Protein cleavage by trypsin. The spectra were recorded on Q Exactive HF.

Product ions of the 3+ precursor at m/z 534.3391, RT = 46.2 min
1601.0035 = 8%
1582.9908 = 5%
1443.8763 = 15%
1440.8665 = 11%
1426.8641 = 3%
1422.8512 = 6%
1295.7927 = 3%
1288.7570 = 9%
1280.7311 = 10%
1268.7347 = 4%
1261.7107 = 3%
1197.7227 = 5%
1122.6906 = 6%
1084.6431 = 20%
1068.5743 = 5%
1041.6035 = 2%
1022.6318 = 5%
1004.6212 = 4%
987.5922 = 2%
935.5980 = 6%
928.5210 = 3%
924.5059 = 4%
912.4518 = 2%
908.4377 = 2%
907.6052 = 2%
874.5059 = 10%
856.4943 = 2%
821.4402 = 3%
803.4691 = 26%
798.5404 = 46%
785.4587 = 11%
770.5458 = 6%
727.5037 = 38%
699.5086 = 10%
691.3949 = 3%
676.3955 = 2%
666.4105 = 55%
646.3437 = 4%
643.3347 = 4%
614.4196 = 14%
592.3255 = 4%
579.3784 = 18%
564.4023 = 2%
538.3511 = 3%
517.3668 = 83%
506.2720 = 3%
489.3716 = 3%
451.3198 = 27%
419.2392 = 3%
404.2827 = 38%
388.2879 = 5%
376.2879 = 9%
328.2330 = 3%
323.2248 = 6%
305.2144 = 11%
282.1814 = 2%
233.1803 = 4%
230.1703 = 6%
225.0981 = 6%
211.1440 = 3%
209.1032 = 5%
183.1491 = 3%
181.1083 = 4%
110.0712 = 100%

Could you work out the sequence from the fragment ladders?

At charge 3+, a precursor m/z of 534.3391 gives a neutral mass of 1599.995 Da.

Start at 19.018 (water plus a proton) and follow the y series from the C-terminus:
y1 451.3198: +432.3020 = K(+304.21)
y2 579.3784: +128.0586 = Q
y3 666.4105: +87.0321 = S
y4 803.4691: +137.0586 = H
y5 874.5059: +71.0368 = A
y6 987.5922: +113.0863 = L/I
y7 1084.6431: +97.0509 = P
y8 1197.7227: +113.0796 = L/I
Spacing between the final y ion and MH+: 403.28 = V with the terminal +304.21

b series, N-terminal residue first, counted from a proton (1.007):
b1 404.2827: +403.2754 = V with the terminal +304.21
b2 517.3668: +113.0841 = L/I
b3 614.4196: +97.0528 = P
b4 727.5037: +113.0841 = L/I
b5 798.5404: +71.0367 = A
b6 935.5980: +137.0576 = H
b7 1022.6318: +87.0338 = S
Going from the last b ion to the whole peptide (MH+ minus water): 560.36 = possibly K(+304.21) + Q (order not shown)

Matched to (tmtpro)-VLPLAHSQK(tmtpro), 1599.996 Da calc. Caveat: nothing in these steps tells L from I.

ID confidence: 0.99
Ions assigned: 451.3198 (y1 +K(tmtpro)), 579.3784 (y2 +Q), 666.4105 (y3 +S), 803.4691 (y4 +H), 874.5059 (y5 +A), 987.5922 (y6 +L), 1084.6431 (y7 +P), 1197.7227 (y8 +L), 404.2827 (b1 +(tmtpro)-V), 517.3668 (b2 +L), 614.4196 (b3 +P), 727.5037 (b4 +L), 798.5404 (b5 +A), 935.5980 (b6 +H), 1022.6318 (b7 +S), 785.4587 (y4-H2O), 856.4943 (y5-H2O), 1004.6212 (b7-H2O), 376.2879 (a1), 489.3716 (a2), 699.5086 (a4), 770.5458 (a5), 907.6052 (a6), 1601.0035 (parent), 181.1083 (internal AH-CO), 183.1491 (internal LP-CO), 209.1032 (internal AH), 211.1440 (internal LP), 225.0981 (internal HS), 282.1814 (internal PLA), 419.2392 (internal PLAH), 506.2720 (internal PLAHS), 110.0712 (H immonium), 305.2144 (intact tag)